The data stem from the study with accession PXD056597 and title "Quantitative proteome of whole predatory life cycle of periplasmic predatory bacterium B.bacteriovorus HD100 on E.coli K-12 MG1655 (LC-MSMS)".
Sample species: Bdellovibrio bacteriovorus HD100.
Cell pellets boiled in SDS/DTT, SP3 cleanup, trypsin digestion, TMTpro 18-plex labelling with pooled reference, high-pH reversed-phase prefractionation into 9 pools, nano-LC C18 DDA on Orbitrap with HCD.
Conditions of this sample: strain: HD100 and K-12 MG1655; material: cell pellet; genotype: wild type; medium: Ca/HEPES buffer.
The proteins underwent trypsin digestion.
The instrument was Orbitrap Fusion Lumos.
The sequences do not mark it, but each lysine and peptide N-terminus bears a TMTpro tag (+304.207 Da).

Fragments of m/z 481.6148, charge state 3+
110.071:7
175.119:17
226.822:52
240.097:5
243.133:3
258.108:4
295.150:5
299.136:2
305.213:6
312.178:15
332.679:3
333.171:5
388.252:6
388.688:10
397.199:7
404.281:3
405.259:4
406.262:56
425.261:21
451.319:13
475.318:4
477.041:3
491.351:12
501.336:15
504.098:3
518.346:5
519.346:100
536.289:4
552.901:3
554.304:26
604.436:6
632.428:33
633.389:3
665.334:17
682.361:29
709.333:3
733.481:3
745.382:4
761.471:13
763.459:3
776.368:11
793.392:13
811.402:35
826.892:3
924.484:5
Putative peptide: TLIEQELHR
Reliability: 0.99
Modifications: only the fixed ones
Formula: C57[13C]7H108N16[15N]2O19
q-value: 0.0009
Protein: Putative cytoplasmic protein (Bd2665, Q6MJV3)
Protein positions: 364-372
Taxon: Bdellovibrio bacteriovorus
Observed mass: 1441.823 Da
Identified fragments: 175.119: y1, 312.178: y2, 425.261: y3, 554.304: y4, 682.361: y5, 811.402: y6, 924.484: y7, 406.262: b1, 519.346: b2, 632.428: b3, 761.471: b4, 295.150: y2-NH3, 536.289: y4-H2O, 665.334: y5-NH3, 332.679: y5-H2O 2+, 333.171: y5-NH3 2+, 793.392: y6-H2O, 397.199: y6-H2O 2+, 501.336: b2-H2O, 491.351: a2, 604.436: a3, 733.481: a4, 240.097: int(EQ-H2O), 243.133: int(IE), 258.108: int(EQ), 110.071: imm H, 305.213: whole tag